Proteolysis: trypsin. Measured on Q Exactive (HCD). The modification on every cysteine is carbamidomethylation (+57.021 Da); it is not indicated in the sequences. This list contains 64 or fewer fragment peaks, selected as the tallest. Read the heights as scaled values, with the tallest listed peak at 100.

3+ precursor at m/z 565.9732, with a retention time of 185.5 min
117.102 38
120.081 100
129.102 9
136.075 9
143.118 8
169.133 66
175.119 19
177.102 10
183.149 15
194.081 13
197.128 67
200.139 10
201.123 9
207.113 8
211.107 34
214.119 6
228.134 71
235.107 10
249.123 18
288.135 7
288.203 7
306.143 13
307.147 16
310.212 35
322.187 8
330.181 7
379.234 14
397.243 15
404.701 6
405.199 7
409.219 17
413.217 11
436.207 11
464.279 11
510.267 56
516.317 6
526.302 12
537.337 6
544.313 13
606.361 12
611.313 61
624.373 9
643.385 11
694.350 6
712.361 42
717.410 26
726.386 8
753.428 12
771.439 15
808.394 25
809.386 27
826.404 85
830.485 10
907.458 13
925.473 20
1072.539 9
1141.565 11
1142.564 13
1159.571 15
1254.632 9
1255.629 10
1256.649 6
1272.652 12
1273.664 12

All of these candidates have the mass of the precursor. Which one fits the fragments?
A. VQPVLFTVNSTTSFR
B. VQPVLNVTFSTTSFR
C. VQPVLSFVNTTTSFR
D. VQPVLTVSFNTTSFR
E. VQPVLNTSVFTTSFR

Option C, VQPVLSFVNTTTSFR.

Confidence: 0.99
Fragment assignments:
175.119  y1
322.187  y2
409.219  y3
510.267  y4
611.313  y5
712.361  y6
826.404  y7
925.473  y8
1072.539  y9
1159.571  y10
1272.652  y11
228.134  b2
537.337  b5
624.373  b6
771.439  b7
694.350  y6-H2O
808.394  y7-H2O
809.386  y7-NH3
404.701  y7-H2O²⁺
907.458  y8-H2O
1141.565  y10-H2O
1255.629  y11-NH3
211.107  b2-NH3
606.361  b6-H2O
753.428  b7-H2O
200.139  a2
169.133  int(PV-CO)
197.128  int(PV)
201.123  int(LS)
207.113  int(SF-CO)
214.119  int(VN)
235.107  int(SF)
310.212  int(PVL)
397.243  int(PVLS)
544.313  int(PVLSF)
643.385  int(PVLSFV)
120.081  imm F
1142.564  y10-H2O M+1
1273.664  y11 M+1